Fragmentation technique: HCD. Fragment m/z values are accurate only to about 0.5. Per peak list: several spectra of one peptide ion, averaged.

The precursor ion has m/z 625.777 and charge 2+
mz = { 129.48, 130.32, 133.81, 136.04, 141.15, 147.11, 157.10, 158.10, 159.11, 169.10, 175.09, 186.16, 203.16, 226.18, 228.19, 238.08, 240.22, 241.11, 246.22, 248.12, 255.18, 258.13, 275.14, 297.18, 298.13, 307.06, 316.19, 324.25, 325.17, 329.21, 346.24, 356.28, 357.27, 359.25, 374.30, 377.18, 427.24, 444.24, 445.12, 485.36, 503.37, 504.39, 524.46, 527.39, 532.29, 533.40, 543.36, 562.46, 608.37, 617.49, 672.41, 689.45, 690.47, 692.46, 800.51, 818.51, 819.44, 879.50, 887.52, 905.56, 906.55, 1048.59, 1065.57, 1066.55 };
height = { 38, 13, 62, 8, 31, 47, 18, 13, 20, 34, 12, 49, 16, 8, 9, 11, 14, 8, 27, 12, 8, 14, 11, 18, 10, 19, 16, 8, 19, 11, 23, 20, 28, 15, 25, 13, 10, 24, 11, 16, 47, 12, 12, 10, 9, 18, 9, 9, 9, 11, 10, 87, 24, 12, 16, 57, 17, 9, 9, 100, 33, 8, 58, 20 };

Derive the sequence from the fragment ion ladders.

Neutral mass 1249.539 Da (precursor m/z 625.777, 2+).

y series, read from the C-terminus, beginning at water plus a proton (19.018):
y1 147.11: +128.09 = K/Q
y2 246.22: +99.11 = V
y3 374.30: +128.08 = K/Q
y4 503.37: +129.07 = E
y5 689.45: +186.08 = W
y6 818.51: +129.06 = E
y7 905.56: +87.05 = S
y? 1065.57: +160.01 = possibly C + G (order not shown)
Beyond the last y ion, up to the whole peptide (MH+): 184.98 = possibly A + N, or G + K/Q (order not shown)

b series, reading in from the N-terminus, initial value a proton (1.007):
b2 186.16: +185.15 = possibly A + N, or G + K/Q (order not shown)
b? 346.24: +160.08 = possibly C + G (order not shown)

Reading, N- to C-terminus: [185.15 Da][160.08 Da]SEWE(K/Q)V(K/Q) (unresolved stretches are given as masses).

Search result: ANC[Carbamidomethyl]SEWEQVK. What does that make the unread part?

- AN: calculated 185.080, observed 185.15
- C[Carbamidomethyl]: calculated 160.031, observed 160.08
The peptide's calculated mass is 1249.540 Da.

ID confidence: 99%
Fragment annotation: {"y1": 147.11, "y2": 246.22, "y3": 374.30, "y4": 503.37, "y5": 689.45, "y6": 818.51, "y7": 905.56, "y8": 1065.57, "y8++": 533.40, "b2": 186.16, "b3": 346.24, "y2-H2O": 228.19, "y3-H2O": 356.28, "y3-NH3": 357.27, "y4-H2O": 485.36, "y5-NH3": 672.41, "y6-H2O": 800.51, "y7-H2O": 887.52, "b2-NH3": 169.10, "b3-NH3": 329.21, "immonium W": 159.11, "y4 M+1": 504.39, "y5 M+1": 690.47, "y6 M+1": 819.44, "y7 M+1": 906.55, "y8 M+1": 1066.55}